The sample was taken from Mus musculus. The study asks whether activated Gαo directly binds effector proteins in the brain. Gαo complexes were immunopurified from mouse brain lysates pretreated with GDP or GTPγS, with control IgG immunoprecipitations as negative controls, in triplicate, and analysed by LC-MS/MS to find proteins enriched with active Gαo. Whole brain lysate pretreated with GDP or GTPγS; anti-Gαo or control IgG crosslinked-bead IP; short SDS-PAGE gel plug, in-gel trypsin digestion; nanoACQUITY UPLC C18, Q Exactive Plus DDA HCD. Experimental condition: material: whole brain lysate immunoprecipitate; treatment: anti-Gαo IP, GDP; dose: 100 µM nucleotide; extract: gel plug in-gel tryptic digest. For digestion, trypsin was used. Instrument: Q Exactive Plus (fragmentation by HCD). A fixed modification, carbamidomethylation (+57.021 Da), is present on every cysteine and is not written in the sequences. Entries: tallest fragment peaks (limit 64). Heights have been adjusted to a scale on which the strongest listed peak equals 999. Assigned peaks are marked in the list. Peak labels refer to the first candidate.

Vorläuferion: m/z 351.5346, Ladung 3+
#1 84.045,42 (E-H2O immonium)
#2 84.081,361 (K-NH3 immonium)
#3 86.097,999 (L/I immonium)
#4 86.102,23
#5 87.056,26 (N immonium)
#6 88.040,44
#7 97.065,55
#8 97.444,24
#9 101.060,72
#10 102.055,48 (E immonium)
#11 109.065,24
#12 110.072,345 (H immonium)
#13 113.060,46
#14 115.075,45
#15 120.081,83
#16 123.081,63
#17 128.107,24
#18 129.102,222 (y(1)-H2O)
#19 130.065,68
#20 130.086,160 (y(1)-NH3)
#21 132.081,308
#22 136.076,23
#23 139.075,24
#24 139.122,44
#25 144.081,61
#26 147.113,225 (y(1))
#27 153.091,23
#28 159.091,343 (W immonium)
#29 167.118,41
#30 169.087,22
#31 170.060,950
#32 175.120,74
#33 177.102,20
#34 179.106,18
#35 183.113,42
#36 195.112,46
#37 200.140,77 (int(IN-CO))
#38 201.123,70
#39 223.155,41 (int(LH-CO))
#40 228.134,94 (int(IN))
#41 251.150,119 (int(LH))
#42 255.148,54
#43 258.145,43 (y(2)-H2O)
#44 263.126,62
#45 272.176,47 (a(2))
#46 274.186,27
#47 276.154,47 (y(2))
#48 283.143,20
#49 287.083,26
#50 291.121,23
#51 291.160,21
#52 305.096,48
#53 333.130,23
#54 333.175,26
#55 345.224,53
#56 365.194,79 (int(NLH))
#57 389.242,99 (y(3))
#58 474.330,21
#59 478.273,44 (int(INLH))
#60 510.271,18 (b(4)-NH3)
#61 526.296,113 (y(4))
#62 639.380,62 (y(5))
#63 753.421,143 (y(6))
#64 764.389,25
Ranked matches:
#1 WINLHLEK, 99%
Modified residues: none | Chemical formula: C50H77N13O12 | Matched intensity: 58% | Source protein: Calmin (Clmn, Q8C5W0) | Location: 41-48 | Taxon: Mus musculus | Precursor neutral mass: 1051.582 Da | Stretches of unproven order: W1-I2